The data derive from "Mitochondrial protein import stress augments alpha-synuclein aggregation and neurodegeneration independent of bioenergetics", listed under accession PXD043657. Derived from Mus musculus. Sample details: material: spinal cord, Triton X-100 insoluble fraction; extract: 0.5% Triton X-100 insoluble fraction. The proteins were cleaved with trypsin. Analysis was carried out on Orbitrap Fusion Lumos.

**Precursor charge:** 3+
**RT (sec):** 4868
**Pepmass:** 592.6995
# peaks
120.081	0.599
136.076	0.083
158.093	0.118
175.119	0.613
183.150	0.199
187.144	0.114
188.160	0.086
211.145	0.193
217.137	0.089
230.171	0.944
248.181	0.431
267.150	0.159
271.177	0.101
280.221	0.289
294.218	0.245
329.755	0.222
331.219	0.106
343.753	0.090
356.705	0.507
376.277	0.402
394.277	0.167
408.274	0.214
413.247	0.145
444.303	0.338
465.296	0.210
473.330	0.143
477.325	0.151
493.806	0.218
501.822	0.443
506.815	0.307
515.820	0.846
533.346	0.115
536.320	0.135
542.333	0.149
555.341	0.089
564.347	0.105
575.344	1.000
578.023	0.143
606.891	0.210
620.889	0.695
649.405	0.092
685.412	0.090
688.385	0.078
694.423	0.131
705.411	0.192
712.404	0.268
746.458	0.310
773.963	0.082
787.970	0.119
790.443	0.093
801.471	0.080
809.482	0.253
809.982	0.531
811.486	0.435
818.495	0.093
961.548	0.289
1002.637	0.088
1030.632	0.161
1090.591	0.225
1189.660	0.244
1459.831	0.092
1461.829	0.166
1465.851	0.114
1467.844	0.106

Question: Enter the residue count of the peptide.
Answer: 12 amino acid residues.

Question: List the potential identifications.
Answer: (+229.16)-K(+229.16)VEGGTPLFTLR
Est. probability: 99%

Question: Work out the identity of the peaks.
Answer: 230.171 whole tag, 515.820 b6^2+, 620.889 b8^2+, 175.119 y1, 120.081 F immonium, 746.458 y6, 506.815 b6-18^2+, 961.548 y9, 294.218 b1^2+, 1189.660 y11, 1090.591 y10, 408.274 b3^2+, 465.296 b5^2+, 1030.632 b6, 536.320 y4, 694.423 b9^2+, 158.093 y1-17, 564.347 b7^2+, 271.177 y2-17, 649.405 y5, 343.753 b2^2+, 685.412 b9-18^2+, 555.341 b7-18^2+, 1002.637 a6

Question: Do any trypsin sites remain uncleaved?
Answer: The count is 1, after K1.

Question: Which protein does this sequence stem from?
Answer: Dihydrolipoyllysine-residue succinyltransferase component of 2-oxoglutarate dehydrogenase complex, mitochondrial (Dlst, Q9D2G2), residues 134 to 145.

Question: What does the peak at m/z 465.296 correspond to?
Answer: m/z 465.296 is b5^2+: the first 5 residues (KVEGG), charge 2+.

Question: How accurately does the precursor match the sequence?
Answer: The m/z calculates to 592.6976, so the error is +3.1 ppm.